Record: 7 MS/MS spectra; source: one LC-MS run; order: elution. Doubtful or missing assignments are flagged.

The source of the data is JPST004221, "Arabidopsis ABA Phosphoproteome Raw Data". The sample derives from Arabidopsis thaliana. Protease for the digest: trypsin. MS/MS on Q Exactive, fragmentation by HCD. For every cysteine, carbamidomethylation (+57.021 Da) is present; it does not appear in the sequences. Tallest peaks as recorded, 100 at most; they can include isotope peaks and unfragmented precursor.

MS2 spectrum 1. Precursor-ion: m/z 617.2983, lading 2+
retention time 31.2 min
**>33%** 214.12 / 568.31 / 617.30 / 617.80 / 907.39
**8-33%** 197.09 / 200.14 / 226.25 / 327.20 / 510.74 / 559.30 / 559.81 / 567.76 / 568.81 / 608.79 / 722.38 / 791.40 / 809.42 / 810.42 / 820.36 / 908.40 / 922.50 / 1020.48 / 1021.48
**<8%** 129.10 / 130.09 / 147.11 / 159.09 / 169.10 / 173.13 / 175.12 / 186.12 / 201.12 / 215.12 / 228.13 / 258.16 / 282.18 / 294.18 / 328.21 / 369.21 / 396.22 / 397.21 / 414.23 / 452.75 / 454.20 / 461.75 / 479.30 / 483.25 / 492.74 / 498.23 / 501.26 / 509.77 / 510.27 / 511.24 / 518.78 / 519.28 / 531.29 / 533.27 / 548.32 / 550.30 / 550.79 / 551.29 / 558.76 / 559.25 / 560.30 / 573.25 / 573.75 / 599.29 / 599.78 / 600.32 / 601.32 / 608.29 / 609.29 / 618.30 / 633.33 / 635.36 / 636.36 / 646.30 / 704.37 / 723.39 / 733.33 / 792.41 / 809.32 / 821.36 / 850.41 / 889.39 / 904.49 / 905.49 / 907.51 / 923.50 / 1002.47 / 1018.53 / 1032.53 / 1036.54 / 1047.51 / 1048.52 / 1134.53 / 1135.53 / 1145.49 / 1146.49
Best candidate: VNLSSSS(+79.97)GKFK (strong); alternatively VNLSSS(+79.97)SGKFK (very weak)
Too few site-determining ions to place the modification firmly.
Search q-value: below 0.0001
Fragment ions, assuming the first: 147.11 is y1; 294.18 is y2; 479.30 is y4; 646.30 is y5; 733.33 is y6; 820.36 is y7; 907.39 is y8; 454.20 is y8²⁺; 1020.48 is y9; 510.74 is y9²⁺; 1134.53 is y10; 567.76 is y10²⁺; 214.12 is b2; 327.20 is b3; 414.23 is b4; 129.10 is y1-H2O; 130.09 is y1-NH3; 548.32 is y5-H3PO4; 635.36 is y6-H3PO4; 722.38 is y7-H3PO4; 809.42 is y8-H3PO4; 889.39 is y8-H2O; 922.50 is y9-H3PO4; 1002.47 is y9-H2O; 461.75 is y9-H3PO4²⁺; 1036.54 is y10-H3PO4; 518.78 is y10-H3PO4²⁺; 558.76 is y10-H2O²⁺; 559.25 is y10-NH3²⁺; 197.09 is b2-NH3; 396.22 is b4-H2O; 397.21 is b4-NH3; 483.25 is b5-H2O; 186.12 is a2; 568.31 is p-H3PO4²⁺; 608.29 is p-H2O²⁺; 608.79 is p-NH3²⁺; 617.30 is p²⁺; 173.13 is LS-CO internal; 200.14 is NL-CO internal; 201.12 is LS internal; 228.13 is NL internal; 215.12 is b2 M+1; 328.21 is b3 M+1; 511.24 is y9²⁺ M+1; 519.28 is y10-H3PO4²⁺ M+1; 568.81 is p-H3PO4²⁺ M+1; 609.29 is p-NH3²⁺ M+1; 617.80 is p²⁺ M+1; 618.30 is p²⁺ M+2; 636.36 is y6-H3PO4 M+1; 723.39 is y7-H3PO4 M+1; 810.42 is y8-H3PO4 M+1; 821.36 is y7 M+1; 908.40 is y8 M+1; 923.50 is y9-H3PO4 M+1; 1021.48 is y9 M+1; 1135.53 is y10 M+1

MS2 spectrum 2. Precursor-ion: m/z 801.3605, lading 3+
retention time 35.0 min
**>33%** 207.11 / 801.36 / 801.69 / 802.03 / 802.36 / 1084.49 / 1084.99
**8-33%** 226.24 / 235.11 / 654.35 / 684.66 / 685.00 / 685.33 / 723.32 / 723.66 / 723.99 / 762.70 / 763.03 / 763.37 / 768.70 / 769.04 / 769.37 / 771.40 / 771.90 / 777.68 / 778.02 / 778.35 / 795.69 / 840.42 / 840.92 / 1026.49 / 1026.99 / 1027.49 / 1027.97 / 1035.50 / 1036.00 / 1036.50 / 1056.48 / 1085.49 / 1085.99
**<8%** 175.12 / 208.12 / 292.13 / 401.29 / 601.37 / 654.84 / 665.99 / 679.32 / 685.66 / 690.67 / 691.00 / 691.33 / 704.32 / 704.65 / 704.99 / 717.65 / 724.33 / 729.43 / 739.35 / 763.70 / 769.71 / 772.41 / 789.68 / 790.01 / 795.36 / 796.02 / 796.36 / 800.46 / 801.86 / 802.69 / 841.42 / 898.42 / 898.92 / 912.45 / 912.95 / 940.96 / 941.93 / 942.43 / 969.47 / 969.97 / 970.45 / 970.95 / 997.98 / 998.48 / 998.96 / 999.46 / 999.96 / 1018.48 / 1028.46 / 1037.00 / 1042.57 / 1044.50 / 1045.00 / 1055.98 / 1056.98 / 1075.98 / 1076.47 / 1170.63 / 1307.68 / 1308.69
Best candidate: AYGGGGGSSS(+79.97)PHHQNQAQAEILR (strong)
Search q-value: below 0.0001
Fragment ions: 175.12 is y1; 401.29 is y3; 601.37 is y5; 729.43 is y6; 1042.57 is y9; 1170.63 is y10; 1307.68 is y11; 654.35 is y11²⁺; 771.40 is y13²⁺; 898.42 is y15²⁺; 941.93 is y16²⁺; 970.45 is y17²⁺; 998.96 is y18²⁺; 1055.98 is y20²⁺; 704.32 is y20³⁺; 1084.49 is y21²⁺; 723.32 is y21³⁺; 777.68 is y22³⁺; 235.11 is b2; 292.13 is b3; 1035.50 is y21-H3PO4²⁺; 1075.98 is y21-NH3²⁺; 207.11 is a2; 768.70 is p-H3PO4³⁺; 795.36 is p-H2O³⁺; 795.69 is p-NH3³⁺; 801.36 is p³⁺; 208.12 is a2 M+1; 654.84 is y11²⁺ M+1; 704.65 is y20³⁺ M+1; 704.99 is y20³⁺ M+2; 723.66 is y21³⁺ M+1; 723.99 is y21³⁺ M+2; 724.33 is y21³⁺ M+3; 769.04 is p-H3PO4³⁺ M+1; 769.37 is p-H3PO4³⁺ M+2; 769.71 is p-H3PO4³⁺ M+3; 771.90 is y13²⁺ M+1; 772.41 is y13²⁺ M+2; 778.02 is y22³⁺ M+1; 778.35 is y22³⁺ M+2; 796.02 is p-NH3³⁺ M+1; 796.36 is p-NH3³⁺ M+2; 801.69 is p³⁺ M+1; 802.03 is p³⁺ M+2; 802.36 is p³⁺ M+3; 898.92 is y15²⁺ M+1; 942.43 is y16²⁺ M+1; 970.95 is y17²⁺ M+1; 999.46 is y18²⁺ M+1; 999.96 is y18²⁺ M+2; 1036.00 is y21-H3PO4²⁺ M+1; 1036.50 is y21-H3PO4²⁺ M+2; 1037.00 is y21-H3PO4²⁺ M+3; 1056.48 is y20²⁺ M+1; 1056.98 is y20²⁺ M+2; 1076.47 is y21-NH3²⁺ M+1; 1084.99 is y21²⁺ M+1; 1085.49 is y21²⁺ M+2; 1085.99 is y21²⁺ M+3; 1308.69 is y11 M+1

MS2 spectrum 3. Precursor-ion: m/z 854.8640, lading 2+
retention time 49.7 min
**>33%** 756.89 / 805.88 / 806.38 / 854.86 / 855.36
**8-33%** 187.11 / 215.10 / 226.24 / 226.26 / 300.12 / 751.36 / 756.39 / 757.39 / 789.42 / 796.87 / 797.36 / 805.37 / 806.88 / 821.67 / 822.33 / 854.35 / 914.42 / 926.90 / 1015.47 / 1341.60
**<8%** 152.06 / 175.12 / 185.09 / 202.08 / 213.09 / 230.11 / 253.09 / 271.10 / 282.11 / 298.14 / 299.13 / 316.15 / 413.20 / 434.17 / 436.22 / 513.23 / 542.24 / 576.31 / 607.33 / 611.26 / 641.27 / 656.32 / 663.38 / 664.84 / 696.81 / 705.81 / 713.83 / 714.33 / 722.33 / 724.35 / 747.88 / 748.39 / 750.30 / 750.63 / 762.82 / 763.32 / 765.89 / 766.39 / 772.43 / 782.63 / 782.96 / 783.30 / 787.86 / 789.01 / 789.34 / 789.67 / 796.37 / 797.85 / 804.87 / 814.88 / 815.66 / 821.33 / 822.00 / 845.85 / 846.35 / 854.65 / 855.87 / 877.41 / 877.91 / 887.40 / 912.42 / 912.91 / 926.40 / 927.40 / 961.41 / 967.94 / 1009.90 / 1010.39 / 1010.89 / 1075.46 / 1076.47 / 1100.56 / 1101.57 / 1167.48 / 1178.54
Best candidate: SPDLES(+79.97)IGS(+79.97)GTTTKR (strong)
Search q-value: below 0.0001
Fragment ions: 175.12 is y1; 663.38 is y6; 887.40 is y8; 1167.48 is y10; 762.82 is y13²⁺; 185.09 is b2; 300.12 is b3; 413.20 is b4; 542.24 is b5; 822.33 is b7; 789.42 is y8-H3PO4; 656.32 is y12-H3PO4²⁺; 696.81 is y12-NH3²⁺; 713.83 is y13-H3PO4²⁺; 282.11 is b3-H2O; 611.26 is b6-H3PO4; 724.35 is b7-H3PO4; 805.88 is p-H3PO4²⁺; 845.85 is p-H2O²⁺; 854.86 is p²⁺; 714.33 is y13-H3PO4²⁺ M+1; 763.32 is y13²⁺ M+1; 806.38 is p-H3PO4²⁺ M+1; 806.88 is p-H3PO4²⁺ M+2; 846.35 is p-H2O²⁺ M+1; 855.36 is p²⁺ M+1; 855.87 is p²⁺ M+2

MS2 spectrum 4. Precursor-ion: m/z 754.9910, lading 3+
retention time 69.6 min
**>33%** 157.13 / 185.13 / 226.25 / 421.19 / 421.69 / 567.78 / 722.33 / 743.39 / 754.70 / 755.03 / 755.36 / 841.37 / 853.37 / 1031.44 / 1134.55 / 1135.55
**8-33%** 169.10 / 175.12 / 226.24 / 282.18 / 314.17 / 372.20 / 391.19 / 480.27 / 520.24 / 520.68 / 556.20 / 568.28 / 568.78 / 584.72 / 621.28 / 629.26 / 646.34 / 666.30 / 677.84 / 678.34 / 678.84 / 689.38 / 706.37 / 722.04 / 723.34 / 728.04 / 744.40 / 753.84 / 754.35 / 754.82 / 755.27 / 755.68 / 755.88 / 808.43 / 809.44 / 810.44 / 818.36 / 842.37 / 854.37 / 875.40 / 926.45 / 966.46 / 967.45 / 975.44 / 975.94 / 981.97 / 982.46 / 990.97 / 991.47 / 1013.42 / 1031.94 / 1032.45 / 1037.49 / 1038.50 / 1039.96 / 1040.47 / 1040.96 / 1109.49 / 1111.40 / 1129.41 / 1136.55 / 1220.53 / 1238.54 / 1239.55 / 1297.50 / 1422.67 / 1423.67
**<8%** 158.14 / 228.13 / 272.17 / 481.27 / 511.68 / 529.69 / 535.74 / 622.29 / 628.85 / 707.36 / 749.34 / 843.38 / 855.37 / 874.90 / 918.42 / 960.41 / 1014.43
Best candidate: VS(+79.97)PSEM(+15.99)TETAPAIMTTESER (strong)
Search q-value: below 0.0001
Fragment ions: 175.12 is y1; 391.19 is y3; 520.24 is y4; 621.28 is y5; 722.33 is y6; 853.37 is y7; 966.46 is y8; 1037.49 is y9; 1134.55 is y10; 567.78 is y10²⁺; 666.30 is y18³⁺; 1129.41 is b10; 1297.50 is b12; 169.10 is b2-H3PO4; 629.26 is b6-H3PO4; 1031.44 is b10-H3PO4; 1111.40 is b10-H2O; 282.18 is PAI internal; 568.28 is y10²⁺ M+1; 568.78 is y10²⁺ M+2; 622.29 is y5 M+1; 854.37 is y7 M+1; 855.37 is y7 M+2; 967.45 is y8 M+1; 1032.45 is b10-H3PO4 M+1; 1038.50 is y9 M+1; 1135.55 is y10 M+1; 1136.55 is y10 M+2

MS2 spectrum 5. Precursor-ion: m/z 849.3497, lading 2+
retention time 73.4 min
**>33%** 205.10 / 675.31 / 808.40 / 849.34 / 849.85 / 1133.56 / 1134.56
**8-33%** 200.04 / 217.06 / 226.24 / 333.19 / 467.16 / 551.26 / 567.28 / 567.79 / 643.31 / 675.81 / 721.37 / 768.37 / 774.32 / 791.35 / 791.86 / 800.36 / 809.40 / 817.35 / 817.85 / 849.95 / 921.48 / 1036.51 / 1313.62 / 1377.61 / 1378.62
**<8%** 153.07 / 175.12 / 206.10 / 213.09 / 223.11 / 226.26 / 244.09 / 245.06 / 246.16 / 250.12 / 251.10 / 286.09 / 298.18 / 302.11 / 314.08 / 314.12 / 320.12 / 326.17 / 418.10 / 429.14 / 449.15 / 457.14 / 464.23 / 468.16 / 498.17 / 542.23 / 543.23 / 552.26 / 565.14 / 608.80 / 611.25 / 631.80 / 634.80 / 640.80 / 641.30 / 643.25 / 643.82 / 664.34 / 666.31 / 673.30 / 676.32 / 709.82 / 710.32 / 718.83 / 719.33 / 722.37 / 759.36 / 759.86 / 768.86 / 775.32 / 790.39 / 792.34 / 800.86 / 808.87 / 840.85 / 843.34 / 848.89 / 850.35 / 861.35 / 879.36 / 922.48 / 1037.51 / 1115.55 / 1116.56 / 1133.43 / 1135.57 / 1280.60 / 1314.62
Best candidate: YSS(+79.97)M(+15.99)PDISGLSMSAR (very strong)
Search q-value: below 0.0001
Fragment ions: 175.12 is y1; 246.16 is y2; 333.19 is y3; 464.23 is y4; 551.26 is y5; 664.34 is y6; 721.37 is y7; 808.40 is y8; 921.48 is y9; 1036.51 is y10; 1133.56 is y11; 567.28 is y11²⁺; 1280.60 is y12; 640.80 is y12²⁺; 251.10 is b2; 418.10 is b3; 565.14 is b4; 790.39 is y8-H2O; 1115.55 is y11-H2O; 608.80 is y12-CH4SO²⁺; 631.80 is y12-H2O²⁺; 675.31 is y13-H3PO4²⁺; 718.83 is y14-H3PO4²⁺; 320.12 is b3-H3PO4; 467.16 is b4-H3PO4; 879.36 is b8-H3PO4; 223.11 is a2; 800.36 is p-H3PO4²⁺; 817.35 is p-CH4SO²⁺; 213.09 is PD internal; 326.17 is PDI internal; 468.16 is b4-H3PO4 M+1; 552.26 is y5 M+1; 567.79 is y11²⁺ M+1; 641.30 is y12²⁺ M+1; 675.81 is y13-H3PO4²⁺ M+1; 676.32 is y13-H3PO4²⁺ M+2; 719.33 is y14-H3PO4²⁺ M+1; 722.37 is y7 M+1; 800.86 is p-H3PO4²⁺ M+1; 809.40 is y8 M+1; 817.85 is p-CH4SO²⁺ M+1; 922.48 is y9 M+1; 1037.51 is y10 M+1; 1116.56 is y11-H2O M+1; 1134.56 is y11 M+1; 1135.57 is y11 M+2

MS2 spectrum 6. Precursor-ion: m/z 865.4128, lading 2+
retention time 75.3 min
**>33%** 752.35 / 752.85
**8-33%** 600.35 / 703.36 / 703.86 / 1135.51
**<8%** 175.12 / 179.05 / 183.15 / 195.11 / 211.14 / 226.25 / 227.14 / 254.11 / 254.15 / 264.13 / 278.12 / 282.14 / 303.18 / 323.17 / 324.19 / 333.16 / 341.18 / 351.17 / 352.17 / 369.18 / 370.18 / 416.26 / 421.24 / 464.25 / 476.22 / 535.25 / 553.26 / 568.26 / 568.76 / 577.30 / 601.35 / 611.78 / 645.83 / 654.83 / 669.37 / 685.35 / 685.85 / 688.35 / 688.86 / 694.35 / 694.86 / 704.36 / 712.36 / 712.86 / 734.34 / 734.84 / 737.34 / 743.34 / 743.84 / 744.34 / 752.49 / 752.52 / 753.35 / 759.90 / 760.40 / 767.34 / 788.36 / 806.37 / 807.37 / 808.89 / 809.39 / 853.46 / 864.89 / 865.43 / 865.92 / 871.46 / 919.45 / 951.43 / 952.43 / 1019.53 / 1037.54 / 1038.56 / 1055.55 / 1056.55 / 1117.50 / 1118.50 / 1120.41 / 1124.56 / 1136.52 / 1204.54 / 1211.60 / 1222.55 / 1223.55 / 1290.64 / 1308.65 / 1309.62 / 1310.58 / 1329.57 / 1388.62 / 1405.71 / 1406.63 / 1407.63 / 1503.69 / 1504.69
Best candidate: (+42.01)-ALPPSSPSPSS(+79.97)PSLQR (moderate); alternatively (+42.01)-ALPPSSPSPS(+79.97)SPSLQR (very weak)
Too few site-determining ions to place the modification firmly.
Fragment ions, assuming the first: 175.12 is y1; 303.18 is y2; 416.26 is y3; 600.35 is y5; 767.34 is y6; 951.43 is y8; 476.22 is y8²⁺; 1135.51 is y10; 568.26 is y10²⁺; 1222.55 is y11; 611.78 is y11²⁺; 1406.63 is y13; 1503.69 is y14; 752.35 is y14²⁺; 808.89 is y15²⁺; 227.14 is b2; 324.19 is b3; 421.24 is b4; 669.37 is y6-H3PO4; 853.46 is y8-H3PO4; 1037.54 is y10-H3PO4; 1117.50 is y10-H2O; 1124.56 is y11-H3PO4; 1204.54 is y11-H2O; 1211.60 is y12-H3PO4; 1308.65 is y13-H3PO4; 1388.62 is y13-H2O; 654.83 is y13-H3PO4²⁺; 1405.71 is y14-H3PO4; 703.36 is y14-H3PO4²⁺; 743.34 is y14-H2O²⁺; 759.90 is y15-H3PO4²⁺; 577.30 is b6-H2O; 183.15 is LP-CO internal; 195.11 is PP internal; 211.14 is LP internal; 264.13 is PPS-H2O internal; 282.14 is PPS internal; 369.18 is PPSS internal; 553.26 is PPSSPS internal; 370.18 is PPSS internal M+1; 568.76 is y10²⁺ M+1; 601.35 is y5 M+1; 703.86 is y14-H3PO4²⁺ M+1; 704.36 is y14-H3PO4²⁺ M+2; 743.84 is y14-H2O²⁺ M+1; 744.34 is y14-H2O²⁺ M+2; 752.85 is y14²⁺ M+1; 753.35 is y14²⁺ M+2; 760.40 is y15-H3PO4²⁺ M+1; 809.39 is y15²⁺ M+1; 952.43 is y8 M+1; 1118.50 is y10-H2O M+1; 1136.52 is y10 M+1; 1223.55 is y11 M+1; 1407.63 is y13 M+1; 1504.69 is y14 M+1

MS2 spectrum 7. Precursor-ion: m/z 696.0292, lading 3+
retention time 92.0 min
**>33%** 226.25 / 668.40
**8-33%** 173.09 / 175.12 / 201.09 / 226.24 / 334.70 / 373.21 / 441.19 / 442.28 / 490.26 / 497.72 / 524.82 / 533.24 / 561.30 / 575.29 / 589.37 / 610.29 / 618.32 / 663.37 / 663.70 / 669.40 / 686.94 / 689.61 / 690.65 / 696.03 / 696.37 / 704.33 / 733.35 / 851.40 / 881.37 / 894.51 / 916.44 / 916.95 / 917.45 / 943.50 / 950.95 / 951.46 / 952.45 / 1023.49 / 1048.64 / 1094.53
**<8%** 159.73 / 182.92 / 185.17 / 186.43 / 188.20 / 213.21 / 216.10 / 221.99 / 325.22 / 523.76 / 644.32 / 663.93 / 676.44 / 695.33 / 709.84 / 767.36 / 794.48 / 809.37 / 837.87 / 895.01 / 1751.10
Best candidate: AES(+79.97)MTNPVKPAVLPVVPEK (strong); alternatively AESMT(+79.97)NPVKPAVLPVVPEK (very weak)
Too few site-determining ions to place the modification firmly.
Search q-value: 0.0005
Fragment ions, assuming the first: 373.21 is y3; 668.40 is y6; 334.70 is y6²⁺; 1048.64 is y10; 524.82 is y10²⁺; 686.94 is y13²⁺; 794.48 is y15²⁺; 943.50 is y17²⁺; 201.09 is b2; 709.84 is b13²⁺; 894.51 is y17-H3PO4²⁺; 173.09 is a2; 663.37 is p-H3PO4³⁺; 696.03 is p³⁺; 325.22 is PVK internal; 663.70 is p-H3PO4³⁺ M+1; 669.40 is y6 M+1; 696.37 is p³⁺ M+1; 895.01 is y17-H3PO4²⁺ M+1
Likely also present: IGIAHSPAWFEAHDLADSQDGASIDR, charge 4, m/z 695.58; its peaks: 175.12 is y1; 490.26 is y4; 561.30 is y5; 618.32 is y6; 733.35 is y7